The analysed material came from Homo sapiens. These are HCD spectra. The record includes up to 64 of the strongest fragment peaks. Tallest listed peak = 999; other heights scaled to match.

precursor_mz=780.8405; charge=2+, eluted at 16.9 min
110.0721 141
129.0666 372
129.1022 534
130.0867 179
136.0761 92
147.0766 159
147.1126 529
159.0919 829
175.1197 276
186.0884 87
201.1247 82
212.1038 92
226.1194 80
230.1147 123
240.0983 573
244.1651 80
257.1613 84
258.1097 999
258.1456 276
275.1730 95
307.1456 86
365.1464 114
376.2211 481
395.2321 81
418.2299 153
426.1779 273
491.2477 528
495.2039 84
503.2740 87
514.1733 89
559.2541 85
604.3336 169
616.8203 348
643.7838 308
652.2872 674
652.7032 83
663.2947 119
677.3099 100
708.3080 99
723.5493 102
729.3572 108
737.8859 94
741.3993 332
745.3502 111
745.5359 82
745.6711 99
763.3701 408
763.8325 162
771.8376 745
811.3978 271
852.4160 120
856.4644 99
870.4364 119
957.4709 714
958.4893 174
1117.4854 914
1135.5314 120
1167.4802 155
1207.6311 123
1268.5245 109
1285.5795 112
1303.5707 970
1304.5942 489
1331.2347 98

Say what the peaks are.
147.1126 is y1 +K; 275.1730 is y2 +Q; 376.2211 is y3 +T; 491.2477 is y4 +D; 604.3336 is y5 +L; 741.3993 is y6 +H; 870.4364 is y7 +E; 957.4709 is y8 +S; 1117.4854 is y9 +C[Carbamidomethyl]; 559.2541 is y9^2; 1303.5707 is y10 +W; 652.2872 is y10^2; 258.1097 is b2 +EQ; 129.1022 is y1-H2O; 130.0867 is y1-NH3; 257.1613 is y2-H2O; 258.1456 is y2-NH3; 852.4160 is y7-H2O; 1285.5795 is y10-H2O; 643.7838 is y10-NH3^2; 240.0983 is b2-H2O; 426.1779 is b3-H2O; 230.1147 is a2; 771.8376 is p-H2O^2; 514.1733 is int. C[Carbamidomethyl]SEH; 110.0721 is H immonium; 159.0919 is W immonium

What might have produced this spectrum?
EQWC[Carbamidomethyl]SEHLDTQK
Confidence in the match: almost certain

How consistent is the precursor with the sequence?
Referenced to the computed m/z of 780.8410, the error is -0.6 ppm.